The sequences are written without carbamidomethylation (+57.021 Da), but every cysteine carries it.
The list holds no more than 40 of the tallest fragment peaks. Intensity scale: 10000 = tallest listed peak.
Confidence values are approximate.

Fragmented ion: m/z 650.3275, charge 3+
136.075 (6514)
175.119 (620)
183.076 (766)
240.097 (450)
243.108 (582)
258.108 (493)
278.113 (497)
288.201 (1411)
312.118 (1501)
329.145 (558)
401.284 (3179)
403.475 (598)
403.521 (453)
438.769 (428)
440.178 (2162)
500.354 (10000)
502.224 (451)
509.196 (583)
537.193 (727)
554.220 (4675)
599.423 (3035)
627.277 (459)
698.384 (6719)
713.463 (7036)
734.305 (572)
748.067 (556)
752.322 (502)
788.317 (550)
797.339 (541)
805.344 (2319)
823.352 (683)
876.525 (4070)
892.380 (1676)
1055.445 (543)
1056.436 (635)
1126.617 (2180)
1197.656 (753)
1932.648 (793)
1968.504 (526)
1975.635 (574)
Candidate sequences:
  (-17.03)-QAEQNPTASYYNVVLLR | 0.99
PTMs: cyclisation to pyroglutamate on the N-terminus; Molecular formula: C87H133N23O28; Monoisotopic mass: 1947.9690 Da; Protein's organism: Homo sapiens
Interpreted peaks: 175.119 [y1]; 288.201 [y2]; 401.284 [y3]; 500.354 [y4]; 599.423 [y5]; 713.463 [y6]; 876.525 [y7]; 438.769 [y7²⁺]; 1126.617 [y9]; 1197.656 [y10]; 698.384 [y12²⁺]; 183.076 [b2]; 312.118 [b3]; 440.178 [b4]; 554.220 [b5]; 752.322 [b7]; 823.352 [b8]; 537.193 [b5-NH3]; 734.305 [b7-H2O]; 805.344 [b8-H2O]; 892.380 [b9-H2O]; 1055.445 [b10-H2O]; 1056.436 [b10-NH3]; 240.097 [internal EQ-H2O]; 243.108 [internal QN]; 258.108 [internal EQ]; 278.113 [internal YN]; 329.145 [internal AEQ]; 136.075 [Y immonium]

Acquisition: Biological source: Homo sapiens. The digesting enzyme was trypsin. These are HCD spectra.